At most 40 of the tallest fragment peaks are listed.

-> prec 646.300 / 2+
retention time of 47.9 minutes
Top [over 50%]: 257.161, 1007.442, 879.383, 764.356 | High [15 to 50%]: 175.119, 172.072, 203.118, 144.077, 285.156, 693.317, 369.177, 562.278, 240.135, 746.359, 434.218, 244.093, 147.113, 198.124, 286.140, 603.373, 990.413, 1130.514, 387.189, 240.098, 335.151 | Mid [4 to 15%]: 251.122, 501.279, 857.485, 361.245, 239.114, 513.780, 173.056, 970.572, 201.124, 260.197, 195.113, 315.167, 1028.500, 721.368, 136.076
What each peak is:
  175.119 y1 +R
  335.151 y2 +C[+57.0215]
  434.218 y3 +V
  562.278 y4 +Q
  693.317 y5 +M
  764.356 y6 +A
  879.383 y7 +D
  1007.442 y8 +Q
  172.072 b1 +[+57.0215]-N
  285.156 b2 +L
  990.413 y8-NH3
  144.077 a1
  257.161 a2
  244.093 int QD
Suggested sequence: [+57.0215]-NLQDAMQVC[+57.0215]R
Chance of being right: 0.90
Elemental formula: C50H86N18O18S2
Matched intensity: 58%
Bonds covered: 9 of 9
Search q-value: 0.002
Protein: T-complex protein 1 subunit gamma (CCT3, P49368)
Species: Homo sapiens

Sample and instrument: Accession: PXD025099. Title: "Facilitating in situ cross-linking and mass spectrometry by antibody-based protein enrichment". Organism: Homo sapiens. Peptides were produced with trypsin as the protease. Acquisition details: instrument Q Exactive HF, fragmentation HCD.